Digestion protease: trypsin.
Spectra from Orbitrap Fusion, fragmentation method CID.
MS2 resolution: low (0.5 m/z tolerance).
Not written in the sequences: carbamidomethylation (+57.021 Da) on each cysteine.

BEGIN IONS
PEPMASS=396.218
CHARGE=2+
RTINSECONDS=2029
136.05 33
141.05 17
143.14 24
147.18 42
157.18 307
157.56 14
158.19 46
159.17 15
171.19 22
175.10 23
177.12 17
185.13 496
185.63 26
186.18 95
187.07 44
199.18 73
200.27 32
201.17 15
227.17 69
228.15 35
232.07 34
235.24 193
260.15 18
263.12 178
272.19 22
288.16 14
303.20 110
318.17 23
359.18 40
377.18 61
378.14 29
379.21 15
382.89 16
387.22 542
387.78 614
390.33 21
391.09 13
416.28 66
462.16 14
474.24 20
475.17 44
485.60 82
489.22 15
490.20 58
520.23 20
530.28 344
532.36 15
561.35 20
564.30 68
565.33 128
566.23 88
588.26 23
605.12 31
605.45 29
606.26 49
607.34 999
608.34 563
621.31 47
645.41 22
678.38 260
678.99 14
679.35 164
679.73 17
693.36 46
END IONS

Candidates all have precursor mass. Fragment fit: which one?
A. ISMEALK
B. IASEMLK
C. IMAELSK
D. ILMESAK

Answer: B
In terms of matched b and y ions, the counts are 6 for A, 10 for B, 3 for C and 5 for D.

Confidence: 0.98
Explained peaks:
147.18 y1
607.34 y5
678.38 y6
185.13 b2
272.19 b3
645.41 b6
157.18 a2
387.22 p-H2O^2